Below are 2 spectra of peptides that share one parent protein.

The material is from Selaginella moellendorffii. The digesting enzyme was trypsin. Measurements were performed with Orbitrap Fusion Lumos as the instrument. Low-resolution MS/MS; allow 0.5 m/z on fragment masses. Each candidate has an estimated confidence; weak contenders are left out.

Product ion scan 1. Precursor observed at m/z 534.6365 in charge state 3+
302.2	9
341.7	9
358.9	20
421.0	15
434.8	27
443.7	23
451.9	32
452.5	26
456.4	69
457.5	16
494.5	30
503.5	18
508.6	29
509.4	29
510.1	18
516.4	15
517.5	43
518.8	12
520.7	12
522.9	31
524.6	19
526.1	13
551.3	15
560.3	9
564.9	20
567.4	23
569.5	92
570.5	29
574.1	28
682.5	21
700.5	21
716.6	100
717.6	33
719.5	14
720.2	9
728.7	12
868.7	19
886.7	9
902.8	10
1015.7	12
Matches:
1. EKDLVDWFIPLVK | 99%
Peaks accounted for: 358.9: y6++; 434.8: b7-H2O++; 451.9: y7++; 456.4: y4+; 457.5: y4+ isotope; 508.6: b8-H2O++; 509.4: y8++; 517.5: b8++; 564.9: b9-H2O++; 567.4: b5-H2O+; 569.5: y5+; 570.5: y5+ isotope; 574.1: b9++; 700.5: b6+; 716.6: y6+; 717.6: y6+ isotope; 719.5: b12-H2O++

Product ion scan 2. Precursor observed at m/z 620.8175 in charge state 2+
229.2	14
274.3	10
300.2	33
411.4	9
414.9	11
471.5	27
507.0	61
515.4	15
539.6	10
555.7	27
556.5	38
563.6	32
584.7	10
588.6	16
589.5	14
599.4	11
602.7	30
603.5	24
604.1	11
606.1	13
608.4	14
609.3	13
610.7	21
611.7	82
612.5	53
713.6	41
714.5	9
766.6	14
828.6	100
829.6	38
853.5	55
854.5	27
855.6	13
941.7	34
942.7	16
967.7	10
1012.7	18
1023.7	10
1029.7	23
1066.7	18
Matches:
1. DLAIDSSQHVR | 99%
Peaks accounted for: 229.2: b2+; 274.3: y2+; 300.2: b3+; 411.4: y3+; 414.9: y7++; 471.5: y8++; 507.0: y9++; 539.6: y4+; 563.6: y10++; 611.7: precursor-H2O++; 713.6: y6+; 714.5: y6+ isotope; 828.6: y7+; 829.6: y7+ isotope; 941.7: y8+; 942.7: y8+ isotope; 967.7: b9+; 1012.7: y9+; 1066.7: b10+

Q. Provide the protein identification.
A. Phosphatase PP2A regulatory subunit A/Splicing factor 3B subunit 1-like HEAT repeat domain-containing protein (SELMODRAFT_232183, D8RS10).

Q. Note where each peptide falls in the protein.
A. EKDLVDWFIPLVK (117-129), DLAIDSSQHVR (324-334).

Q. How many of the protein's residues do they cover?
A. The covered part amounts to 24 of 580 residues (4%).